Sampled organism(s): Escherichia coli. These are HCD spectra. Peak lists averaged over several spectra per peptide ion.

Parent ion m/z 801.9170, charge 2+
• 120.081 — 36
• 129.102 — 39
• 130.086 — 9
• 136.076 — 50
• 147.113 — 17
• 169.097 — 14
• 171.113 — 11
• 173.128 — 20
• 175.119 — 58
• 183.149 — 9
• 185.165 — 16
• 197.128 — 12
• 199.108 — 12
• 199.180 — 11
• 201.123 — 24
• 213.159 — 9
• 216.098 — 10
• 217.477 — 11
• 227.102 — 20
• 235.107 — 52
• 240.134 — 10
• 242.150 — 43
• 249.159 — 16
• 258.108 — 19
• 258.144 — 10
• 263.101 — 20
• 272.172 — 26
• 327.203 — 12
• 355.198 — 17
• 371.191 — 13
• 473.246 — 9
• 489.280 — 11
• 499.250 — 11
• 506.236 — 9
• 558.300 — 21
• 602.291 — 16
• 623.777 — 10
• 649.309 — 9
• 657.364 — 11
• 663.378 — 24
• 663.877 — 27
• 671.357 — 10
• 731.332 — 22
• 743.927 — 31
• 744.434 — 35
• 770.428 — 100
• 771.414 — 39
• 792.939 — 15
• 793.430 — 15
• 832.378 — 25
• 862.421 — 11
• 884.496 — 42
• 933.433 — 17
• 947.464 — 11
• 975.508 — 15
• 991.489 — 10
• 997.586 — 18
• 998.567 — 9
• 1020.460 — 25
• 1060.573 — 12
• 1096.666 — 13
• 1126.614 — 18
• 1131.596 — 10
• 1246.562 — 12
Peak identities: 175.119 -> y1 +R, 489.280 -> y4 +SQV, 649.309 -> y5 +C[Carbamidomethyl], 862.421 -> y7 +NV, 975.508 -> y8 +L, 242.150 -> b3 +GAL, 499.250 -> b5 +QE
Rank 1: GALQEI[Oxidation]LNVC[Carbamidomethyl]SQVR (98%)
Mods: oxidation on I6 and carbamidomethylation on C10
Elemental formula: C66H115N21O23S
Calculated monoisotopic mass: 1601.8195 Da
Share of listed intensity explained: 12%
Bonds covered: 7 of 13
Residues whose order the peaks leave open: G1-L3, Q4-E5, N8-V9, S11-V13